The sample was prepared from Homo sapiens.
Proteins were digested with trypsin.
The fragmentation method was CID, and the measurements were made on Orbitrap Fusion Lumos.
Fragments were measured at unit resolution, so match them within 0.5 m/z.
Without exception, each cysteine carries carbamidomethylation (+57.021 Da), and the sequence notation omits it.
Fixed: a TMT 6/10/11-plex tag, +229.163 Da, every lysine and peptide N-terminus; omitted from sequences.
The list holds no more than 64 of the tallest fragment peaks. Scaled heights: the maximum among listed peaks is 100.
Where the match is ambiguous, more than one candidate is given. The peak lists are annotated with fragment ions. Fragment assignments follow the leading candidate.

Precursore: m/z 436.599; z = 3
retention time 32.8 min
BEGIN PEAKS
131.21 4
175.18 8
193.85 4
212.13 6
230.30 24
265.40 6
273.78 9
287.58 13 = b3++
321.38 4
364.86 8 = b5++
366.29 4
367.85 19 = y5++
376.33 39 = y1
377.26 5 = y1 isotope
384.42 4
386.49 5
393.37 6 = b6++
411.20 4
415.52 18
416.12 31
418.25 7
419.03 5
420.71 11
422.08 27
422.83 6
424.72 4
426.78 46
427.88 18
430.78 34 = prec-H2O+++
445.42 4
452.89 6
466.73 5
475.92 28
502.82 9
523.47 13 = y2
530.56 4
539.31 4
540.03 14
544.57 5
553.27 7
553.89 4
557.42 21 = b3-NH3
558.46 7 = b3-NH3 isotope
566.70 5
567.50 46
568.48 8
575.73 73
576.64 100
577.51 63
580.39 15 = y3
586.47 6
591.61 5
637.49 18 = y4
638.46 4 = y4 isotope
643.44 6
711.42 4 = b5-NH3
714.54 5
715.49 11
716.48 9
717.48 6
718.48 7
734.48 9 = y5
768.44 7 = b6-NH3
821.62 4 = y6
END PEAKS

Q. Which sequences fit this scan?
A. RTSPGGFK (0.99)

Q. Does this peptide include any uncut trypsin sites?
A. 1: after R1.

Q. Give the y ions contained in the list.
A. y1, y2, y3, y4, y5 and y6.

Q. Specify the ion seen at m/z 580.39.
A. m/z 580.39 corresponds to y3, i.e. the last 3 residues (GFK), charge 1+.